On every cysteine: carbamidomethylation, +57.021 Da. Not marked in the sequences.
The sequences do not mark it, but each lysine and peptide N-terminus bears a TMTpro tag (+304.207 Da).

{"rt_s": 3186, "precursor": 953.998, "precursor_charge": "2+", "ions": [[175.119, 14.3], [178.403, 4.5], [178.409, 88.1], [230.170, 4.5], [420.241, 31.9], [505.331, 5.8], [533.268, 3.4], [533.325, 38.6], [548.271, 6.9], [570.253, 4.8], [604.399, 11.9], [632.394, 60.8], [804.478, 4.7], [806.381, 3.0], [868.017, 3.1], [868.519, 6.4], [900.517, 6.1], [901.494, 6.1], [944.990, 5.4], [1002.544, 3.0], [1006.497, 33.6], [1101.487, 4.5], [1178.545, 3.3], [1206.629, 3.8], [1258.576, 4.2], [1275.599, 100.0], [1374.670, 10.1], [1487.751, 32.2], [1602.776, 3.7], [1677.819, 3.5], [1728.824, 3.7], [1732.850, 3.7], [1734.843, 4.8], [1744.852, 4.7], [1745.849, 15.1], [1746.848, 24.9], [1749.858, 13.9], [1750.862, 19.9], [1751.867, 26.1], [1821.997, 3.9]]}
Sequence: DLVPGDTVCLSVGDR [99%]
Modified residues: only the fixed ones
Calculated mass: 1905.9791 Da
Backbone bonds with an ion: 9 of 14
Neutral mass: 1905.981 Da
Stretches of unproven order: G5-D6, C9-L10, S11-D14
Peak annotations:
y_12: 1275.60
b_3: 632.39
b_2: 533.33
y_9: 1006.50
y_14: 1487.75
b_1: 420.24
y_1: 175.12
a_3: 604.40
y_13: 1374.67
b_6: 901.49
a_2: 505.33
prec-H2O 2+: 944.99
y_12-NH3: 1258.58
y_5: 533.27
y_11: 1178.55
y_7: 806.38
b_7: 1002.54

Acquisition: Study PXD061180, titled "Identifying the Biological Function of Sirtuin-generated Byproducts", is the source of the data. Material from Homo sapiens was analysed. Digestion: trypsin. Instrument = Orbitrap Fusion Lumos; fragmentation = HCD.